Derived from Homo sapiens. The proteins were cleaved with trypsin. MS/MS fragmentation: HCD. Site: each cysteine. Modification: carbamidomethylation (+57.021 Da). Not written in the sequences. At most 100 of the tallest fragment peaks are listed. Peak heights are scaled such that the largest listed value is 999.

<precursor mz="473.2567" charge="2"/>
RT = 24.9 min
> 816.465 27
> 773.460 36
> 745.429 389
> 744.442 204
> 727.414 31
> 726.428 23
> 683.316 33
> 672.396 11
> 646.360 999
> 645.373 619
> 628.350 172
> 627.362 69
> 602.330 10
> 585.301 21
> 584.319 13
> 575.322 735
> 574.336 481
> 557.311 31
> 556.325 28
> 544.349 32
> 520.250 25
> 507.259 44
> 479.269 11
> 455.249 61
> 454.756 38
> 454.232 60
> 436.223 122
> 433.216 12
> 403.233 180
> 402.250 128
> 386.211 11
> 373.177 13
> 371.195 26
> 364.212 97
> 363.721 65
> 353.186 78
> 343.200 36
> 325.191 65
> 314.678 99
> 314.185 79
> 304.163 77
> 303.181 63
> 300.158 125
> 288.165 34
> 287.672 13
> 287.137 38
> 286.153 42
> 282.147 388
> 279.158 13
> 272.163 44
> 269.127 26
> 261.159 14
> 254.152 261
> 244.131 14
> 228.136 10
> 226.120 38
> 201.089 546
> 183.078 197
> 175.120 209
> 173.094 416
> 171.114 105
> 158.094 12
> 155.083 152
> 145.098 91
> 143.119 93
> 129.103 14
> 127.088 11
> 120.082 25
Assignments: 143.119: internal AV-CO, 158.094: y_1-NH3, 171.114: internal AV, 173.094: a_2, 175.120: y_1, 183.078: b_2-H2O, 201.089: b_2, 226.120: internal ATA-H2O, 244.131: internal ATA, 272.163: a_3, 279.158: y_5-H2O++, 282.147: b_3-H2O, 286.153: y_2-H2O, 287.137: y_2-NH3, 288.165: y_5++, 300.158: b_3, 304.163: y_2, 314.678: y_6-H2O++, 343.200: a_4, 353.186: b_4-H2O, 364.212: y_7-H2O++, 371.195: b_4, 386.211: y_3-NH3, 403.233: y_3, 454.232: b_5-H2O, 557.311: y_5-H2O, 575.322: y_5, 628.350: y_6-H2O, 646.360: y_6, 727.414: y_7-H2O, 745.429: y_7, 816.465: y_8
Proposed peptide: EAVATAVQ(+0.98)R, 0.95
Mods: deamidation on Q8; Formula: C39H68N12O15; Calculated mass: 944.4927 Da; Precursor error: +6.5 ppm; Bonds covered: 7 of 8; Protein match: Exocyst complex component 3 (EXOC3, O60645); Position in protein: 7-15; Precursor neutral mass: 944.499 Da